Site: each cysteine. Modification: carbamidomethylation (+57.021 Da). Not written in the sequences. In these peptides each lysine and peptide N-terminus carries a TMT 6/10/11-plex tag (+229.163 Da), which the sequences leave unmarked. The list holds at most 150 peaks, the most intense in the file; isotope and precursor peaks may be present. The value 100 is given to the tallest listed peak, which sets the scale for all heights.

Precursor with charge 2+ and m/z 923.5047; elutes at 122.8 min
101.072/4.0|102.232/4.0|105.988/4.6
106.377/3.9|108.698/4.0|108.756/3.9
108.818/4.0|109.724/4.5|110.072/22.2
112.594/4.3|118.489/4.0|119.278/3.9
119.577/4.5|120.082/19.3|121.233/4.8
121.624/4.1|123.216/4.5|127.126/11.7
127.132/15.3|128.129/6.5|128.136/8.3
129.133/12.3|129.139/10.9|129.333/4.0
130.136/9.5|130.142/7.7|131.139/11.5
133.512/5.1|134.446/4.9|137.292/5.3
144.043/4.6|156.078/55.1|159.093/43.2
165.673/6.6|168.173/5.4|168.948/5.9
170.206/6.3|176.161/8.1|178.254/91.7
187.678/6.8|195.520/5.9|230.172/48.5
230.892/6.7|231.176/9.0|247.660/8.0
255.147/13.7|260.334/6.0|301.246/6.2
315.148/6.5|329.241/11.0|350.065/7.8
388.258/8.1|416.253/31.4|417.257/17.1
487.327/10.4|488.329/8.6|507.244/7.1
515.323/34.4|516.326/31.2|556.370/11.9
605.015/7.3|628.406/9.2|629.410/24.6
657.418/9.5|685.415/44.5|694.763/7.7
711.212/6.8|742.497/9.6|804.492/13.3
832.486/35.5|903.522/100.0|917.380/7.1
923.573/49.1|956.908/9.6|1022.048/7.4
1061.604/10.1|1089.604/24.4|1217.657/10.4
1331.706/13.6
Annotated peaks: 156.078: y1 +H, 255.147: y2 +V, 329.241: b1 +V, 556.370: b3 +IN, 685.415: b4 +E, 832.486: b5 +F, 903.522: b6 +A, 1089.604: b7 +W, 1217.657: b8 +Q, 1331.706: b9 +N, 301.246: a1, 657.418: a4, 804.492: a5, 1061.604: a7, 315.148: int(WQ), 101.072: Imm-Q, 110.072: Imm-H, 120.082: Imm-F, 159.093: Imm-W, 230.172: whole tag, 127.126: tag reporter, 127.132: tag reporter, 128.129: tag reporter, 128.136: tag reporter, 129.133: tag reporter, 129.139: tag reporter, 130.136: tag reporter, 130.142: tag reporter, 131.139: tag reporter, 231.176: whole tag isotope
Possible sequences:
1) VINEFAWQNLFVH: 99%
Modified residues: only the fixed ones
Chemical formula: C86[13C]4H129N20[15N]O21
Calculated monoisotopic mass: 1844.9776 Da
Precursor mass error: +9.3 ppm
Backbone bonds with an ion: 10 of 12
Protein: Phosphoenolpyruvate carboxykinase (ATP) (pckA, B8FZX0)
Residues: 109-121
Taxon: Desulfitobacterium hafniense
Cleavage: one end was not made by the enzyme
Stretches of unproven order: I2-N3, L10-F11

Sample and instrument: The biological material was derived from Desulfitobacterium hafniense DCB-2. Sample conditions: strain: DCB-2; material: cells; extract: OFF-Gel peptide fraction; fraction: 05. Proteolysis: trypsin. Instrument: Orbitrap Fusion Lumos; fragmentation: HCD.